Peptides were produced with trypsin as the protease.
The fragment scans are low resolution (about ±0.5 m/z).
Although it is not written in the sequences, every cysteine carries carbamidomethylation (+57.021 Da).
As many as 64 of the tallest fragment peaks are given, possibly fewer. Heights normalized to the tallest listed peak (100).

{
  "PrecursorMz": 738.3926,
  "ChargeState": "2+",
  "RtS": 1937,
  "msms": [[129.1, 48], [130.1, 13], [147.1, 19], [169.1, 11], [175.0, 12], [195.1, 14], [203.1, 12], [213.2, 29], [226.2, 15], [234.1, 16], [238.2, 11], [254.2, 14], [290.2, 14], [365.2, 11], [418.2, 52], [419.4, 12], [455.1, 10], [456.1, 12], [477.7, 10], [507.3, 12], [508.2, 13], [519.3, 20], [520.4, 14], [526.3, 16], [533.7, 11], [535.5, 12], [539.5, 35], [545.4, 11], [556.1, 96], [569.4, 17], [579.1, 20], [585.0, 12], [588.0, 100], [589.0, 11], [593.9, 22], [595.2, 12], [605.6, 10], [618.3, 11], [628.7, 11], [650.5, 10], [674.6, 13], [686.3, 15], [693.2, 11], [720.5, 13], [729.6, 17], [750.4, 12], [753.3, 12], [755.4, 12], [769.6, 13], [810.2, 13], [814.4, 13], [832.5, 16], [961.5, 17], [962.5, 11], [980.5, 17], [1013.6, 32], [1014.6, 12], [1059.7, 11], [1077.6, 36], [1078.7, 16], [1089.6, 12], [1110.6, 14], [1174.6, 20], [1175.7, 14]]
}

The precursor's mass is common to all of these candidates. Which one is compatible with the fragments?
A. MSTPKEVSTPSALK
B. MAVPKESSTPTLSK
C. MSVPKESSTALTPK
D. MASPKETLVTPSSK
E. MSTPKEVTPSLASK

MASPKETLVTPSSK, choice D.

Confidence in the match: 99%
Fragment ions:
147.1: y1
234.1: y2
418.2: y4
519.3: y5
618.3: y6
832.5: y8
961.5: y9
1089.6: y10
545.4: y10++
593.9: y11++
203.1: b2
290.2: b3
129.1: y1-H2O
175.0: a2
729.6: prec-H2O++
419.4: y4 isotope
962.5: y9 isotope